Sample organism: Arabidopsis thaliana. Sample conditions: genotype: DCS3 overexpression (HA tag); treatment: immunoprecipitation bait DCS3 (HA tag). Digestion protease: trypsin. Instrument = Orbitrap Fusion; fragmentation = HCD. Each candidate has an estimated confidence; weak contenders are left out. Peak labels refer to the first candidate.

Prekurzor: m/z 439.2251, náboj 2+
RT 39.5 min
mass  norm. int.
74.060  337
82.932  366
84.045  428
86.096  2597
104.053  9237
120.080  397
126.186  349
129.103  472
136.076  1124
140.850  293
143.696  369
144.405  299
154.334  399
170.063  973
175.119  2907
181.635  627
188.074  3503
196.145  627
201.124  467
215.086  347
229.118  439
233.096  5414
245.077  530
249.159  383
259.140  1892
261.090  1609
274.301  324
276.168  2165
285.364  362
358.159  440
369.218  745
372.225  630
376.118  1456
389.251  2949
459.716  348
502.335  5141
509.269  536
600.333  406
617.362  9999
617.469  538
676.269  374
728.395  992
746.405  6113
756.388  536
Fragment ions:
immonium T: 74.060
immonium E-H2O: 84.045
immonium L/I: 86.096
immonium M: 104.053
y1: 175.119
int. DL-CO: 201.124
int. DL: 229.118
a2: 233.096
int. ED: 245.077
y2-NH3: 259.140
b2: 261.090
y2: 276.168
int. EDL: 358.159
y3-NH3: 372.225
b3: 376.118
y3: 389.251
y4: 502.335
y5-NH3: 600.333
y5: 617.362
y6-H2O: 728.395
y6: 746.405
Assignment: MEDLITR
Match probability: 0.99
Mods: none
Calculated mass: 876.4375 Da
Mass error: -2.1 ppm
Matched intensity: 80%
Cleavages seen: 6 of 6
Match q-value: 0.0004
Precursor neutral mass: 876.436 Da
Order taken from the database: none